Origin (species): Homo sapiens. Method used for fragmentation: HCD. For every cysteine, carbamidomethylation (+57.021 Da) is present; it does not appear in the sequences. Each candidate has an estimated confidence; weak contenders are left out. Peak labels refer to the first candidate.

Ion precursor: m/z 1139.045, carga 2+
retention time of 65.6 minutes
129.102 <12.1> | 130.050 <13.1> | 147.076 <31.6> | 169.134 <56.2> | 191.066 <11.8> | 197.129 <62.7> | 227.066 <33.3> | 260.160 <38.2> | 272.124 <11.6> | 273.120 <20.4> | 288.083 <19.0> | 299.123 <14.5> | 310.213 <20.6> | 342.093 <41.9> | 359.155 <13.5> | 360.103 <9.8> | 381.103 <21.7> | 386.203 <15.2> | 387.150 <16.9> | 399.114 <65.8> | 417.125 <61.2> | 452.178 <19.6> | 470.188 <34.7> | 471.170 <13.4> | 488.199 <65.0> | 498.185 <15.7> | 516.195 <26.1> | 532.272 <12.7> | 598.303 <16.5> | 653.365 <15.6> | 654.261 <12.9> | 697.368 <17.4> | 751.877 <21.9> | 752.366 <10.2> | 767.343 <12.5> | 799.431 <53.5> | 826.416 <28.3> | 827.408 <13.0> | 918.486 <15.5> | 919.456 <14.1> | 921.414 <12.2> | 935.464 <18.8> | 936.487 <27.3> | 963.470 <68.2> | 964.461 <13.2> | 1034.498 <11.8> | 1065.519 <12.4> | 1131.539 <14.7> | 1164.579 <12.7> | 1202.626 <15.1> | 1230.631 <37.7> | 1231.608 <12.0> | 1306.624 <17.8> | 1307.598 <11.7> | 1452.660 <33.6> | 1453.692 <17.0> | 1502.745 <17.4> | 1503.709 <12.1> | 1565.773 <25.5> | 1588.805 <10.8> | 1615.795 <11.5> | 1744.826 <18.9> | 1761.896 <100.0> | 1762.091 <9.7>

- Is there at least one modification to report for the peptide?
  No.

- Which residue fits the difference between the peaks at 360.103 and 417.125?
  The gap equals 57.022 and corresponds to glycine (G), which has a residue mass of 57.021.

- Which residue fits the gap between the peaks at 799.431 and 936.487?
  The gap amounts to 137.056; the matching residue is histidine (H) at residue mass 137.059.

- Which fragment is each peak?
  [(147.076, "y1"), (260.160, "y2"), (532.272, "y5"), (799.431, "y8"), (936.487, "y9"), (1565.773, "y14"), (1761.896, "y16"), (360.103, "b3"), (417.125, "b4"), (516.195, "b5"), (130.050, "y1-NH3"), (918.486, "y9-H2O"), (919.456, "y9-NH3"), (227.066, "b2-H2O"), (342.093, "b3-H2O"), (399.114, "b4-H2O"), (498.185, "b5-H2O"), (488.199, "a5"), (272.124, "int DGV"), (273.120, "int TGN"), (288.083, "int DDG"), (310.213, "int PVI"), (386.203, "int TGNL"), (387.150, "int DDGV"), (598.303, "int PVICQ"), (697.368, "int PVICQV")]

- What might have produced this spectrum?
  - EDDGVPVICQVEHPAVTGNLQ: 0.99

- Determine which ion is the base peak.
  The signal at m/z 1761.896 corresponds to y16, namely the last 16 residues (PVICQVEHPAVTGNLQ), charge 1+.

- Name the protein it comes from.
  Cell adhesion molecule 1 (CADM1, Q9BY67), residues 212 to 232.

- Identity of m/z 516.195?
  m/z 516.195 represents b5, namely the first 5 residues (EDDGV), charge 1+.